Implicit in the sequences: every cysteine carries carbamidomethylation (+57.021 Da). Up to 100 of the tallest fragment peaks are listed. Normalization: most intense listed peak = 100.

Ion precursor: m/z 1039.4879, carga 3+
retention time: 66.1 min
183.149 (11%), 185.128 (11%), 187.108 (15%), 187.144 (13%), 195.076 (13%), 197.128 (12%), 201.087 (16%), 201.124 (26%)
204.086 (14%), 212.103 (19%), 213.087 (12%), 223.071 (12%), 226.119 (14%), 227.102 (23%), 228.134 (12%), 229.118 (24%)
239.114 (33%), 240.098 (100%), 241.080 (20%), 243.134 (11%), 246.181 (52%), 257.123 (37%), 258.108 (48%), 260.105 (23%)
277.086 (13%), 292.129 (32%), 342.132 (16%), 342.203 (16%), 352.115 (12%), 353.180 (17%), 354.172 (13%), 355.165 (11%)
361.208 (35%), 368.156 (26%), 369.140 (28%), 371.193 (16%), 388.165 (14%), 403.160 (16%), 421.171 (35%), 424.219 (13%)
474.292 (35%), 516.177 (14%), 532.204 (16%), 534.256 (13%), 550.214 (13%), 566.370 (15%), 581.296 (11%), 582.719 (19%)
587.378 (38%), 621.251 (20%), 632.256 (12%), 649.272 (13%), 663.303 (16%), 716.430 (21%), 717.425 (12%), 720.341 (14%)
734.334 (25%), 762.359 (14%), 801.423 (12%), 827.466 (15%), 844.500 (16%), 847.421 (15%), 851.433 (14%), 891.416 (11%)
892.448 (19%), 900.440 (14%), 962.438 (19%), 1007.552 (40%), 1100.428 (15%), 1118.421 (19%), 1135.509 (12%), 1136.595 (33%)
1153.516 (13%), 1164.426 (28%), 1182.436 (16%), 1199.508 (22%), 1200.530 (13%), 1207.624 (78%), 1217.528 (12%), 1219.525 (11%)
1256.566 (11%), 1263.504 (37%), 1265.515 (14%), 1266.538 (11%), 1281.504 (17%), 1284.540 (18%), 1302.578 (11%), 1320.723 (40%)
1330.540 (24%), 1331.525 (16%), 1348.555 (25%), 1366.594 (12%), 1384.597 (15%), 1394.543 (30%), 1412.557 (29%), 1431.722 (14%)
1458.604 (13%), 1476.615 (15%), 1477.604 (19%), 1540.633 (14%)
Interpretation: EQEM[Oxidation]TEM[Oxidation]RDVMQQQLAEYQELLDVK, probability 99%
Formula: C129H210N34O49S3
Cleavages seen: 14 of 24
Source protein: Lamin-B2 (LMNB2, Q03252)
Position in protein: 357-381
Protein's organism: Homo sapiens
Order not fixed by the main ion series: E1-Q2, E3-D9, Y18-Q19, V24-K25
Labelled peaks: 185.128: internal LA, 201.087: internal AE, 201.124: internal LD-CO, 229.118: internal LD, 240.098: b2-H2O+, 241.080: b2-NH3+, 243.134: internal EL, 246.181: y2+, 257.123: internal QQ, 258.108: b2+, 260.105: internal MQ, 277.086: internal EM[Oxidation], 292.129: internal YQ, 342.203: internal LLD, 353.180: internal QEL-H2O, 361.208: y3+, 369.140: b3-H2O+, 371.193: internal QEL, 388.165: internal MQQ, 403.160: internal EYQ-H2O, 421.171: internal EYQ, 474.292: y4+, 516.177: b4-H2O+, 534.256: internal YQEL, 550.214: internal EYQE, 582.719: b9-H2O++, 587.378: y5+, 632.256: b10-H2O++, 716.430: y6+, 827.466: y7-NH3+, 1007.552: y8+, 1136.595: y9+, 1164.426: b9-H2O+, 1182.436: b9+, 1207.624: y10+, 1263.504: b10-H2O+, 1265.515: b20++, 1281.504: b10+, 1320.723: y11+, 1348.555: b11-CH4SO+, 1394.543: b11-H2O+, 1412.557: b11+, 1431.722: y12-NH3+, 1476.615: b12-CH4SO+, 1540.633: b12+

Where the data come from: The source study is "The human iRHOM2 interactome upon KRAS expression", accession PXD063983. The analysed material came from Homo sapiens. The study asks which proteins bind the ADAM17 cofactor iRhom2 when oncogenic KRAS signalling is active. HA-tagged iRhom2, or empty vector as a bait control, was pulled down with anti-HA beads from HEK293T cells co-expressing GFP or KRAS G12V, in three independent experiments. Sample details: material: cells (anti-HA immunoprecipitate); genotype: HA-iRhom2 wild type; treatment: KRAS G12V expression; medium: DMEM high glucose with 10% FBS; extract: anti-HA pull-down, on-bead tryptic digest. The enzyme used for digestion was trypsin. The spectra come from Q Exactive, and fragmentation was by HCD.